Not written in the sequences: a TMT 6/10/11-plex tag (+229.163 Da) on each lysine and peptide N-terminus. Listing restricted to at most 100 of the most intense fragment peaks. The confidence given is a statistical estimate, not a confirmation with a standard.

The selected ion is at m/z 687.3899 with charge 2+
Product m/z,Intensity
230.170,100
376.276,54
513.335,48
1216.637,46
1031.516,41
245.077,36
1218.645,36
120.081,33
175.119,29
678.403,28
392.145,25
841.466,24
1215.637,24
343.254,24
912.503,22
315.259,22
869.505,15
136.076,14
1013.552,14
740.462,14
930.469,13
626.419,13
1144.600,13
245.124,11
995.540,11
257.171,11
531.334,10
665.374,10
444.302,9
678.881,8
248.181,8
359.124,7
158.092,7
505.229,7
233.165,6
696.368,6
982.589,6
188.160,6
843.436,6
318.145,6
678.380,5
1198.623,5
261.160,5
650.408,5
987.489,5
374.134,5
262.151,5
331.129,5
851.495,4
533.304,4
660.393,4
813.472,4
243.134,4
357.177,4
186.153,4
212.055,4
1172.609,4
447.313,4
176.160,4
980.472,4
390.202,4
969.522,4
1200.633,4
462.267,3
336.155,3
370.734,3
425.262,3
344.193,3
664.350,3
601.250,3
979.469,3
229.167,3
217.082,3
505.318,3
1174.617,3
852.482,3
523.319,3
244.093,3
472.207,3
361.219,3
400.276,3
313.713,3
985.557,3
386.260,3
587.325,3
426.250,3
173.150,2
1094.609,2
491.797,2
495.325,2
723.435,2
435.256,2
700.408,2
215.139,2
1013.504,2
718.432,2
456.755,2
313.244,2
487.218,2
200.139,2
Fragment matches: 175.119 [y1] | 262.151 [y2] | 361.219 [y3] | 462.267 [y4] | 533.304 [y5] | 696.368 [y6] | 843.436 [y7] | 930.469 [y8] | 1031.516 [y9] | 343.254 [b1] | 444.302 [b2] | 531.334 [b3] | 678.403 [b4] | 841.466 [b5] | 912.503 [b6] | 1013.552 [b7] | 158.092 [y1-NH3] | 245.124 [y2-NH3] | 344.193 [y3-NH3] | 1013.504 [y9-H2O] | 660.393 [b4-H2O] | 995.540 [b7-H2O] | 1094.609 [b8-H2O] | 315.259 [a1] | 650.408 [a4] | 813.472 [a5] | 985.557 [a7] | 678.380 [p-H2O 2+] | 318.145 [int. TSF-H2O] | 336.155 [int. TSF] | 120.081 [immonium F] | 136.076 [immonium Y] | 230.170 [intact tag] | 678.881 [p-H2O 2+ isotope]
Rank 1: ITSFYATVSR (prob. 0.90)
Theoretical neutral mass: 1372.7554 Da
Backbone bonds with an ion: 9 of 9
Source protein: Actin-histidine N-methyltransferase (Setd3, Q9W3U1)

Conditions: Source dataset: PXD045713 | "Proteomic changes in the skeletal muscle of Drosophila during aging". The analysed material came from Drosophila melanogaster. Sample conditions: run type: fraction series; strain: w1118; material: thorax (skeletal muscle), male; mixed conditions: age 1 week and 8 weeks; fraction: 12. Cleavage enzyme: trypsin. The mass spectrometer used was Orbitrap Fusion, with HCD as the fragmentation method.